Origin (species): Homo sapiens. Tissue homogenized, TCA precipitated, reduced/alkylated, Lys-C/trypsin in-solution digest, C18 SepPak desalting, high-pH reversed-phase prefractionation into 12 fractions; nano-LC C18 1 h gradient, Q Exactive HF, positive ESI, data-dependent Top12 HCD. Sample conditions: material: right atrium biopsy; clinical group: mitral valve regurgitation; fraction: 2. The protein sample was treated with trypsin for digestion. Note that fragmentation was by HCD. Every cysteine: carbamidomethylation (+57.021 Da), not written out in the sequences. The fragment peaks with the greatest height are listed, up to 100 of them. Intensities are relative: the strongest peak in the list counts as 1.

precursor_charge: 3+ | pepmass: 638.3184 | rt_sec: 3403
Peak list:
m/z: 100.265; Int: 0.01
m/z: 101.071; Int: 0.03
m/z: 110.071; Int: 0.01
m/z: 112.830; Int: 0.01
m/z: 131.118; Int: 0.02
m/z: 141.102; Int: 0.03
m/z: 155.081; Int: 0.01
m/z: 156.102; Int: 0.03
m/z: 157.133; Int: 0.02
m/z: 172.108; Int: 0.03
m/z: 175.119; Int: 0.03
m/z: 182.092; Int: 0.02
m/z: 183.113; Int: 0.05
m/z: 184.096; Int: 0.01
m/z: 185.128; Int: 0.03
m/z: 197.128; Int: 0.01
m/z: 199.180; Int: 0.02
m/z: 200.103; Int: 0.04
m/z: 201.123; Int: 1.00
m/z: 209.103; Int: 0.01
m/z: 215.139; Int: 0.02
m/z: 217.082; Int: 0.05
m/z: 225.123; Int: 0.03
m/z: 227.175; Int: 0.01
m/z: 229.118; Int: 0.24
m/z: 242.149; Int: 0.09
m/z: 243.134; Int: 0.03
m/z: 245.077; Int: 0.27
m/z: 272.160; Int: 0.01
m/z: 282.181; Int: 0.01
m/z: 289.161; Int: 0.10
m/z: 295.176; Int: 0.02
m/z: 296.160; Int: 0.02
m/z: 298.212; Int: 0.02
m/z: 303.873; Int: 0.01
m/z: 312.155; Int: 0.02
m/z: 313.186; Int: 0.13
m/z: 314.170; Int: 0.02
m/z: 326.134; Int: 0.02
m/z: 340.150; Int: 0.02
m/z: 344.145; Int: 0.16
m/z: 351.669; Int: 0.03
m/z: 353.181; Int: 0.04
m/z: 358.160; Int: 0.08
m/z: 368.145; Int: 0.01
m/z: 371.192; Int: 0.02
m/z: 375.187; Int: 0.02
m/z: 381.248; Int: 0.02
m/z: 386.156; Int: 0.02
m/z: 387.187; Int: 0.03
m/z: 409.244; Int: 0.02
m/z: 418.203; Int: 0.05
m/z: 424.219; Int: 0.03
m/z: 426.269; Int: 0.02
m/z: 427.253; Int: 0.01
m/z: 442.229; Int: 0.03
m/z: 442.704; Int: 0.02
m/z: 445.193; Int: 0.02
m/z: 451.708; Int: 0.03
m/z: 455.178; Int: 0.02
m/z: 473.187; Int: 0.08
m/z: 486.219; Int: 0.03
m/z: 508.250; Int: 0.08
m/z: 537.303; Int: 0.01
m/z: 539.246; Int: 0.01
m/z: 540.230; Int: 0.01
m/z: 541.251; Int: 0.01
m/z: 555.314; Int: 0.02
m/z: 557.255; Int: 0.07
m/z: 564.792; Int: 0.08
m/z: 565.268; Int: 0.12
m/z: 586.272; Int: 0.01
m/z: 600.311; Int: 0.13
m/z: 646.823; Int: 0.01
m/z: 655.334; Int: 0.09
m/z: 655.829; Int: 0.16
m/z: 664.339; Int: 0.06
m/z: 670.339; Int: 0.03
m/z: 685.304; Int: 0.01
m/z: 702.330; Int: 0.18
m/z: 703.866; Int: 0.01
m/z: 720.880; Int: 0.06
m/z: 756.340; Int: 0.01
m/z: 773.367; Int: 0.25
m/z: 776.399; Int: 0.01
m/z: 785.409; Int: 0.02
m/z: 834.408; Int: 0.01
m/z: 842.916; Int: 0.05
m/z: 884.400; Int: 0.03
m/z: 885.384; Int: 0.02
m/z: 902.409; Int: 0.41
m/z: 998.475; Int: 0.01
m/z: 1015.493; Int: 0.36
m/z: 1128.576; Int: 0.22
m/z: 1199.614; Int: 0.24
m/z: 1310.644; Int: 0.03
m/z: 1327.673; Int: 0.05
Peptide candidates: {"DLN(deam)ELQALIEAHFENR": "99%"}
Source protein: Troponin T, cardiac muscle (TNNT2, P45379)
Residues: 108-123
Assigned peaks: 101.07: immonium Q, 110.07: immonium H, 157.13: int(AL-CO), 172.11: int(QA-CO), 175.12: y1, 185.13: int(AL), 199.18: int(LI-CO), 200.10: int(QA), 201.12: a2, 209.10: int(AH), 215.14: int(EL-CO), 217.08: int(N(deam)E-CO), 225.12: int(EL-H2O), 227.18: int(LI), 229.12: b2, 242.15: int(LQ), 243.13: int(EL), 245.08: int(N(deam)E), 289.16: y2, 296.16: int(IEA-H2O), 298.21: int(ALI), 313.19: int(LQA), 314.17: int(IEA), 326.13: b3-H2O, 340.15: int(LN(deam)E-H2O), 344.15: b3, 351.67: y5++, 353.18: int(ELQ-H2O), 358.16: int(LN(deam)E), 371.19: int(ELQ), 387.19: y6++, 418.20: y3, 426.27: int(LQAL), 427.25: int(ALIE), 442.23: int(ELQA), 442.70: y7-H2O++, 445.19: a4, 451.71: y7++, 455.18: b4-H2O, 473.19: b4, 486.22: int(N(deam)ELQ), 508.25: y8++, 564.79: y9++, 565.27: y4, 586.27: b5, 600.31: y10++, 655.33: y11-H2O++, 655.83: y11-NH3++, 664.34: y11++, 685.30: y5-NH3, 702.33: y5, 720.88: y12++, 756.34: y6-NH3, 773.37: y6, 776.40: y13-H2O++, 785.41: y13++, 834.41: y14-NH3++, 842.92: y14++, 884.40: y7-H2O, 885.38: y7-NH3, 902.41: y7, 998.48: y8-NH3, 1015.49: y8, 1128.58: y9, 1199.61: y10, 1310.64: y11-NH3, 1327.67: y11